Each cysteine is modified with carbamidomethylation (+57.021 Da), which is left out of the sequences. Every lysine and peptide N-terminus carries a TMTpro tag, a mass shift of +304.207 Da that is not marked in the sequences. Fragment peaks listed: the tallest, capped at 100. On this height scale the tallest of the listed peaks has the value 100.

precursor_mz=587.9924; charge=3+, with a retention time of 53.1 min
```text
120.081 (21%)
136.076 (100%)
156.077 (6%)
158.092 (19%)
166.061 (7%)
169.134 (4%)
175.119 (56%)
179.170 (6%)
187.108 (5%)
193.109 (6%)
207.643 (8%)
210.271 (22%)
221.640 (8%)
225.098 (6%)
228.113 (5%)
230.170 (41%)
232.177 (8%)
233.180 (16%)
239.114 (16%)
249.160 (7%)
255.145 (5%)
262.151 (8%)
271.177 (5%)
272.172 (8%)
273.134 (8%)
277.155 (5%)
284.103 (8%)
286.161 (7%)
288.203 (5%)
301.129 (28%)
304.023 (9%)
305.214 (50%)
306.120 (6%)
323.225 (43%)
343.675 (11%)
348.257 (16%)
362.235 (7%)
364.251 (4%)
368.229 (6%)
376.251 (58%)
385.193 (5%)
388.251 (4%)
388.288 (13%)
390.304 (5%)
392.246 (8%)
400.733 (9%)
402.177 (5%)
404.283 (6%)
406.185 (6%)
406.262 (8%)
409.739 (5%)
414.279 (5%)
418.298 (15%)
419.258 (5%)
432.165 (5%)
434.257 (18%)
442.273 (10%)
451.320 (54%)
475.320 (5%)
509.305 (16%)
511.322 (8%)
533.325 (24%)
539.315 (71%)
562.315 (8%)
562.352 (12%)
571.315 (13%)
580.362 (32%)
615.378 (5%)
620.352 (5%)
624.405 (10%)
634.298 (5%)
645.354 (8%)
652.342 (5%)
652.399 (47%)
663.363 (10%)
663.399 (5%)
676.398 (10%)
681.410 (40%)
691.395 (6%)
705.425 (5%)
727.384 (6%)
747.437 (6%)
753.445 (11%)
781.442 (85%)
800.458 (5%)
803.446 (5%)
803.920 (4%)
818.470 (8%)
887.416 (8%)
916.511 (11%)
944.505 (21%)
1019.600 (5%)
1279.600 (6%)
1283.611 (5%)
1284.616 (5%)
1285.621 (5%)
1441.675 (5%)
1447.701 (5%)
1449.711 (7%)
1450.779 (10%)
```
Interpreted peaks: 451.32 y1, 580.36 y2, 681.41 y3, 818.47 y4, 409.74 y4(2+), 376.25 b1, 539.32 b2, 652.40 b3, 781.44 b4, 944.51 b5, 562.35 y2-H2O, 663.40 y3-H2O, 800.46 y4-H2O, 400.73 y4-H2O(2+), 348.26 a1, 511.32 a2, 624.41 a3, 753.45 a4, 916.51 a5, 239.11 internal HT, 249.16 internal YL-CO, 273.13 internal YH-CO, 277.16 internal YL, 301.13 internal YH, 402.18 internal YHT, 136.08 Imm-Y, 305.21 tag ion
Sequences that fit:
1. AYLEYHTEK	99%
Formula: C69[13C]14H126N14[15N]4O23; Bond coverage: 8 of 8; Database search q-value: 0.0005; Residues the ladder does not order: none

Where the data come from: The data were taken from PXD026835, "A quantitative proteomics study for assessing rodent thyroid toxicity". The sample was taken from Rattus norvegicus. Recorded for this sample: strain: Wistar (RjHan:WI), male; material: liver; fraction: 2. Proteolysis was carried out with trypsin. Instrument = Q Exactive HF; fragmentation = HCD.